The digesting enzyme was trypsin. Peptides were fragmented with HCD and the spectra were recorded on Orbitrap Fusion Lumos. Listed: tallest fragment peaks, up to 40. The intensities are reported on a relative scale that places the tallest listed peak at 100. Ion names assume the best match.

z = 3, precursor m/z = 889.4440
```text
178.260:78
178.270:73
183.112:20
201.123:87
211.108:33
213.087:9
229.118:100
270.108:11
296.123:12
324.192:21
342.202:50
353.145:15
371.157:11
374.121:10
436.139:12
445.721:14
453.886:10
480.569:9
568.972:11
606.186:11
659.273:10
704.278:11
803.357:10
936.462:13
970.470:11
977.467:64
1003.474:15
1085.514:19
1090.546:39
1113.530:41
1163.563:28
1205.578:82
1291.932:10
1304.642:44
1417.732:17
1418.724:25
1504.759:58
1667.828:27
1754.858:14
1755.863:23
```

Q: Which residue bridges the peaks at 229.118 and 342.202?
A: gap=113.084; residue=leucine or isoleucine (L/I); residue mass=113.084

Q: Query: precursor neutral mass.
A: Take the m/z, subtract 1.00728, multiply what remains by 3, and you get 2665.310 Da.

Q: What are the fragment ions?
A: a2 (201.123), b2-18 (211.108), internal PD (213.087), b2 (229.118), internal GPD (270.108), b3-18 (324.192), b3 (342.202), internal GPDT (371.157), y8^2 (445.721), y18-17^2 (970.470), y9 (977.467), y10 (1090.546), y21^2 (1113.530), y11 (1205.578), y12 (1304.642), y13 (1417.732), y13+i (1418.724), y14 (1504.759), y15 (1667.828), y16 (1754.858), y16+i (1755.863)

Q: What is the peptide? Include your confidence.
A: EVIVGPDTTSYSLVDLSPSSHYTAK
ID confidence: 99%